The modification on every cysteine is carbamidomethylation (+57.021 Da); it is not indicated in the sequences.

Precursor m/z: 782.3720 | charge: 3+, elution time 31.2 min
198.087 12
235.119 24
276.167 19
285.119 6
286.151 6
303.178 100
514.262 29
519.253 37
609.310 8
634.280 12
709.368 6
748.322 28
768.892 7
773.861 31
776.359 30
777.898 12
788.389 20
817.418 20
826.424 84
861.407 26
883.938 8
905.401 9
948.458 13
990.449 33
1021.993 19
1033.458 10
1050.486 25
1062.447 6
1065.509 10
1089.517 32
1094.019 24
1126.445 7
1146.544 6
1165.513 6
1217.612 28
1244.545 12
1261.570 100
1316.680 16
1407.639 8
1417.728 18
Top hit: GTGSFEDPHTVKVELNDGGETR
Reliability: secure
Next best: nothing close
Modifications: none | Formula: C98H153N29O38 | Theoretical neutral mass: 2344.0931 Da | Precursor error: +0.4 ppm | Matched intensity: 55% | Cleavages seen: 17 of 21 | Source protein: Dihydrolipoamide dehydrogenase (CTHT_0048590, G0SB20) | Precursor neutral mass: 2344.094 Da | Stretches of unproven order: G1-T2, G18-E20, T21-R22
Peak assignments:
m/z 198.087: b3-H2O
m/z 235.119: int. PH
m/z 276.167: y2
m/z 285.119: b4-H2O
m/z 519.253: y5
m/z 609.310: y11^2
m/z 634.280: y6
m/z 709.368: y13^2
m/z 748.322: y7
m/z 768.892: y14-H2O^2
m/z 777.898: y14^2
m/z 817.418: y15-H2O^2
m/z 826.424: y15^2
m/z 861.407: y8
m/z 883.938: y16^2
m/z 948.458: y17^2
m/z 990.449: y9
m/z 1021.993: y18^2
m/z 1065.509: y19^2
m/z 1089.517: y10
m/z 1094.019: y20^2
m/z 1217.612: y11
m/z 1316.680: y12
m/z 1417.728: y13

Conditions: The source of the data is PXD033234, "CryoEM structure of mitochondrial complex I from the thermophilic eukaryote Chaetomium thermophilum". The sample was obtained from Thermochaetoides thermophila. Conditions of this sample: material: purified mitochondrial complex I. The sample was digested using trypsin. Peptides were fragmented with HCD and the spectra were recorded on Orbitrap Fusion Lumos.